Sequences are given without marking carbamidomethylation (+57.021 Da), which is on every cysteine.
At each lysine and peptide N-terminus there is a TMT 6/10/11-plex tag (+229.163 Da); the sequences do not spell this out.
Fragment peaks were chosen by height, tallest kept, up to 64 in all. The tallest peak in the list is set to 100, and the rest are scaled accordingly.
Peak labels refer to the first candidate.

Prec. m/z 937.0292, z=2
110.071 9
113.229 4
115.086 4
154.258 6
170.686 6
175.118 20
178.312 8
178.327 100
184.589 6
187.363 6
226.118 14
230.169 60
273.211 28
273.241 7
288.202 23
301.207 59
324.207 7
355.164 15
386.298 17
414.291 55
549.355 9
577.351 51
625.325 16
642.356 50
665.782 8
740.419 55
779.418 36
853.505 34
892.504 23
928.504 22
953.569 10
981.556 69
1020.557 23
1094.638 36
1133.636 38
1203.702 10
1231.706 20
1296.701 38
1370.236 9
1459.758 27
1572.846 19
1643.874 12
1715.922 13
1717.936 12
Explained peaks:
m/z 175.118: y1 +R
m/z 288.202: y2 +L
m/z 642.356: y5 +PQE
m/z 779.418: y6 +H
m/z 892.504: y7 +I
m/z 1020.557: y8 +Q
m/z 1133.636: y9 +L
m/z 1296.701: y10 +Y
m/z 1459.758: y11 +Y
m/z 1572.846: y12 +L
m/z 301.207: b1 +A
m/z 414.291: b2 +L
m/z 577.351: b3 +Y
m/z 740.419: b4 +Y
m/z 853.505: b5 +L
m/z 981.556: b6 +Q
m/z 1094.638: b7 +I
m/z 1231.706: b8 +H
m/z 625.325: y5-NH3
m/z 273.211: a1
m/z 386.298: a2
m/z 549.355: a3
m/z 953.569: a6
m/z 1203.702: a8
m/z 928.504: p-NH3^2+
m/z 226.118: int(PQ)
m/z 110.071: imm(H)
m/z 230.169: cleaved tag
Suggested sequence: ALYYLQIHPQELR (0.99)
Formula: C85[13C]4H138N21[15N]O22 | Precursor mass error: -1.2 ppm | Share of listed intensity explained: 80% | Protein: DNA damage-binding protein 1 (DDB1, Q16531) | Neutral mass: 1872.044 Da | Stretches of unproven order: P9-E11

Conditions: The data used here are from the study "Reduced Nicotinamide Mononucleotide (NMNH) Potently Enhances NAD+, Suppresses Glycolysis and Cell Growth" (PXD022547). The sample under study is from Homo sapiens. Experimental condition: material: cultured cells. Digest: trypsin. Note that the data were acquired on Orbitrap Fusion Lumos with HCD fragmentation.